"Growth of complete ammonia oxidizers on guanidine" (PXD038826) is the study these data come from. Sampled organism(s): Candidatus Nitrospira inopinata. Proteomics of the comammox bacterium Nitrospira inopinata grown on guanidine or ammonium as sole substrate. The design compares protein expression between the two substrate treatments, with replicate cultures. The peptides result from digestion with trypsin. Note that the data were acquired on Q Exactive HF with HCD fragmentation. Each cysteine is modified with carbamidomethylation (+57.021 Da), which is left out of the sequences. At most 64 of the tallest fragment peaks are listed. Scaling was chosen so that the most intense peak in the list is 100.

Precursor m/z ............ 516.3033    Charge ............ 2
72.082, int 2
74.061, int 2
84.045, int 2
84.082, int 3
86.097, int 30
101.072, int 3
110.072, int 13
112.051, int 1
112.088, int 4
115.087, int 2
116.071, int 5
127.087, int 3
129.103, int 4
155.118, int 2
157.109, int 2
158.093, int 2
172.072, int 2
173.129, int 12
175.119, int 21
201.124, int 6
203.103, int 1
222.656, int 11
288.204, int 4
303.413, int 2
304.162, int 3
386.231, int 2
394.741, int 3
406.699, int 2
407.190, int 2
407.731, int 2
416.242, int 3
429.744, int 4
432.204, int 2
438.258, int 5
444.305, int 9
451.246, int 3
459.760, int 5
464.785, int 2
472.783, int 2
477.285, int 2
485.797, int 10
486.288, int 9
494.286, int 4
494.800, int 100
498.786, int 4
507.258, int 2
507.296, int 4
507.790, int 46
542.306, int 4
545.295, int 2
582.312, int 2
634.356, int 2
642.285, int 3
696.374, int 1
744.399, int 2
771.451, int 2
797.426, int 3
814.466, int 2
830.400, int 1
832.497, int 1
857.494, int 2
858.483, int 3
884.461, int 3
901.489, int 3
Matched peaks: {"175.119": "y(1) +R", "288.204": "y(2) +L", "444.305": "y(3) +R", "416.242": "y(6)^2+ +TK[Carbamyl]D", "459.760": "y(7)^2+ +S", "201.124": "b(2) +IS", "744.399": "b(6)", "857.494": "b(7) +L", "157.109": "y(1)-H2O", "158.093": "y(1)-NH3", "542.306": "y(4)-NH3", "407.731": "y(6)-NH3^2+", "901.489": "y(7)-NH3", "451.246": "y(7)-NH3^2+", "173.129": "a(2)", "507.296": "precursor-H2O^2+", "507.790": "precursor-NH3^2+", "74.061": "immonium T", "86.097": "immonium L/I", "112.088": "immonium R-NH3"}
Top candidate: ISTK[Carbamyl]DRLR
Probability correct: 70%
Alternatives: [Carbamyl]-ISTKDRLR (prob. 15%)
Same sequence; the site is what is uncertain.
Taxon: Candidatus Nitrospira | Observed mass: 1030.592 Da